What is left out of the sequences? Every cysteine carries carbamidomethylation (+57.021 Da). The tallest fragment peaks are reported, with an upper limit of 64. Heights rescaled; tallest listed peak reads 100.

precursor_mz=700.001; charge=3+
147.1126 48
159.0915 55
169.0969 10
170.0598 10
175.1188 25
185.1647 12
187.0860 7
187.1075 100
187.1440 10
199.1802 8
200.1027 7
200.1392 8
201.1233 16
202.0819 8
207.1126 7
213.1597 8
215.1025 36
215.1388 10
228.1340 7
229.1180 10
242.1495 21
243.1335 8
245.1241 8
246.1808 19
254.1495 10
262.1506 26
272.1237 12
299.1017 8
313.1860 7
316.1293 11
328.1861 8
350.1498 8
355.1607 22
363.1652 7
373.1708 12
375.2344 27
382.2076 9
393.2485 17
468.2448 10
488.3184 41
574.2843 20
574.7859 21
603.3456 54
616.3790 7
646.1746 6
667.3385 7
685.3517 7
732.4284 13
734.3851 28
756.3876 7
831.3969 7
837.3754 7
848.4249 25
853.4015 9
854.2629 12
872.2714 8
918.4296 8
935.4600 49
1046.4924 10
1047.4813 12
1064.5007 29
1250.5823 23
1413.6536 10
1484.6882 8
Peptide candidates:
- DVGTIQAYWESNMDLISR	0.99
Formula: C91H140N24O31S
Calculated mass: 2096.9837 Da
Share of listed intensity explained: 66%
Cleavages seen: 13 of 17
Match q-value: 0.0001
Protein's organism: Acetivibrio thermocellus
Precursor neutral mass: 2096.981 Da
What each peak is:
147.1126 48 ?
159.0915 55 imm(W)
169.0969 10 ?
170.0598 10 ?
175.1188 25 y1
185.1647 12 ?
187.0860 7 ?
187.1075 100 a2
187.1440 10 internal-TI-CO
199.1802 8 ?
200.1027 7 internal-QA
200.1392 8 ?
201.1233 16 internal-IS
202.0819 8 internal-SN
207.1126 7 ?
213.1597 8 ?
215.1025 36 b2
215.1388 10 internal-TI
228.1340 7 ?
229.1180 10 internal-DL
242.1495 21 internal-IQ
243.1335 8 ?
245.1241 8 y2-NH3
246.1808 19 ?
254.1495 10 ?
262.1506 26 y2
272.1237 12 b3
299.1017 8 ?
313.1860 7 internal-IQA
316.1293 11 internal-WE
328.1861 8 ?
350.1498 8 internal-YW
355.1607 22 b4-H2O
363.1652 7 internal-QAY
373.1708 12 b4
375.2344 27 y3
382.2076 9 ?
393.2485 17 ?
468.2448 10 b5-H2O
488.3184 41 y4
574.2843 20 ?
574.7859 21 ?
603.3456 54 y5
616.3790 7 ?
646.1746 6 ?
667.3385 7 b7-H2O
685.3517 7 b7
732.4284 13 ?
734.3851 28 y6
756.3876 7 ?
831.3969 7 ?
837.3754 7 ?
848.4249 25 ?
853.4015 9 ?
854.2629 12 ?
872.2714 8 ?
918.4296 8 y8-NH3
935.4600 49 y8
1046.4924 10 y9-H2O
1047.4813 12 y9-NH3
1064.5007 29 y9
1250.5823 23 ?
1413.6536 10 y11
1484.6882 8 y12

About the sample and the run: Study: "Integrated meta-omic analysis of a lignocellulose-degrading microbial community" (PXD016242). Conditions of this sample: organism: SEM1b microbial consortium (Ruminiclostridium thermocellum, Coprothermobacter proteolyticus, Methanothermobacter thermautotrophicus and others); material: cells from culture; medium: spruce cellulose medium; time: 18 h. The protein sample was treated with trypsin for digestion. Fragmentation by HCD; spectra measured on Q Exactive.